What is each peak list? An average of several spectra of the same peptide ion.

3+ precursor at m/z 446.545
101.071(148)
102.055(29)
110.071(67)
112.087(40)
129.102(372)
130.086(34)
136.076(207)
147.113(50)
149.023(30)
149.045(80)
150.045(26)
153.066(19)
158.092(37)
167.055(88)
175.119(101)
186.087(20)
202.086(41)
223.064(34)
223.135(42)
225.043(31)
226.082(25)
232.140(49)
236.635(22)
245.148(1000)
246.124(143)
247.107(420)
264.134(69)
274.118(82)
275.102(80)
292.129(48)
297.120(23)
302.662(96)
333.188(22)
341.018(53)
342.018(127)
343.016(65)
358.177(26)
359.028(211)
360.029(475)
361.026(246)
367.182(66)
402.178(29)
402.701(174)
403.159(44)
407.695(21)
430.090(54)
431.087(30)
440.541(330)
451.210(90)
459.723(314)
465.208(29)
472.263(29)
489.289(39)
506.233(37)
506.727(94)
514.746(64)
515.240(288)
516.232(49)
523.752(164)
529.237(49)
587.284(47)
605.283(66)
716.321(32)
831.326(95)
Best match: QYQNAEDTRGR (99%)
Modifications: none
Explained intensity: 55%
Bonds covered: 8 of 10
From protein: NADH-quinone oxidoreductase subunit G (nuoG, P33602)
Protein positions: 52-62
Protein's organism: Escherichia coli
Order not shown by the fragments: Q1-Y2, T8-R9
Fragment ions:
101.071(148) = a1
102.055(29) = E immonium
110.071(67) = none
112.087(40) = R-NH3 immonium
129.102(372) = none
130.086(34) = none
136.076(207) = Y immonium
147.113(50) = none
149.023(30) = none
149.045(80) = none
150.045(26) = none
153.066(19) = none
158.092(37) = y1-NH3
167.055(88) = none
175.119(101) = y1
186.087(20) = internal NA
202.086(41) = none
223.064(34) = none
223.135(42) = none
225.043(31) = none
226.082(25) = none
232.140(49) = y2
236.635(22) = y4-NH3++
245.148(1000) = y4++
246.124(143) = none
247.107(420) = none
264.134(69) = a2
274.118(82) = b2-H2O
275.102(80) = b2-NH3
292.129(48) = b2
297.120(23) = none
302.662(96) = y5++
333.188(22) = none
341.018(53) = none
342.018(127) = none
343.016(65) = none
358.177(26) = y6-H2O++
359.028(211) = none
360.029(475) = none
361.026(246) = none
367.182(66) = y6++
402.178(29) = b3-H2O
402.701(174) = y7++
403.159(44) = b3-NH3
407.695(21) = none
430.090(54) = none
431.087(30) = none
440.541(330) = p-H2O+++
451.210(90) = y8-NH3++
459.723(314) = y8++
465.208(29) = none
472.263(29) = y4-NH3
489.289(39) = y4
506.233(37) = none
506.727(94) = none
514.746(64) = y9-H2O++
515.240(288) = y9-NH3++
516.232(49) = none
523.752(164) = y9++
529.237(49) = none
587.284(47) = y5-NH3
605.283(66) = none
716.321(32) = none
831.326(95) = b7-H2O

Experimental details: Species of origin: Escherichia coli. The peptide ions were fragmented by HCD.